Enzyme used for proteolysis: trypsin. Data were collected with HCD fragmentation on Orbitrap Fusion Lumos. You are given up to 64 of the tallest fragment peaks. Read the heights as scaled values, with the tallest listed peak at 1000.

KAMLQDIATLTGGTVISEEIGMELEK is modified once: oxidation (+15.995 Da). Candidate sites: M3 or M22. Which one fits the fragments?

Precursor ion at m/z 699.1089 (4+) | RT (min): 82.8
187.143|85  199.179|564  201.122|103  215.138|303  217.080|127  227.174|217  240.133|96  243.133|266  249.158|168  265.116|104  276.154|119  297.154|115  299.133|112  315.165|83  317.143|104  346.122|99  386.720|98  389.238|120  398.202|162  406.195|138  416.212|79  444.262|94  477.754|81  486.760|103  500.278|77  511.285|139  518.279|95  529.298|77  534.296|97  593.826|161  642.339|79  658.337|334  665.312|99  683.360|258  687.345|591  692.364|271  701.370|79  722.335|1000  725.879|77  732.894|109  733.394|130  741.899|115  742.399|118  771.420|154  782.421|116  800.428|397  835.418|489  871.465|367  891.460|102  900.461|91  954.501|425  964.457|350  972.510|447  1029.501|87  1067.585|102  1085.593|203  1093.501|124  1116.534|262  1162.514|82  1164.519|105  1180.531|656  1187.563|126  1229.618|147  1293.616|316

The modification must be on M22, not on M3, to fit b6 at 687.345, y6 at 722.335 and y10 at 1180.531. Modified at M22: KAMLQDIATLTGGTVISEEIGM[Oxidation]ELEK.

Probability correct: 0.99
What each peak is: 276.15 (y2) | 389.24 (y3) | 518.28 (y4) | 665.31 (y5) | 722.34 (y6) | 835.42 (y7) | 964.46 (y8) | 1093.50 (y9) | 1180.53 (y10) | 1293.62 (y11) | 444.26 (b4) | 687.35 (b6) | 800.43 (b7) | 871.47 (b8) | 972.51 (b9) | 486.76 (b9^2) | 1085.59 (b10) | 593.83 (b11^2) | 701.37 (b14^2) | 658.34 (y6-CH4SO) | 771.42 (y7-CH4SO) | 900.46 (y8-CH4SO) | 1029.50 (y9-CH4SO) | 1116.53 (y10-CH4SO) | 1162.51 (y10-H2O) | 1229.62 (y11-CH4SO) | 782.42 (b7-H2O) | 954.50 (b9-H2O) | 477.75 (b9-H2O^2) | 1067.59 (b10-H2O) | 534.30 (b10-H2O^2) | 642.34 (b13-NH3^2) | 692.36 (b14-H2O^2) | 741.90 (b15-H2O^2) | 187.14 (int TL-CO) | 201.12 (int TV) | 215.14 (int TL) | 217.08 (int SE) | 243.13 (int EI) | 315.17 (int GGTV) | 317.14 (int TGGT) | 346.12 (int SEE) | 742.40 (b15-H2O^2 iso1)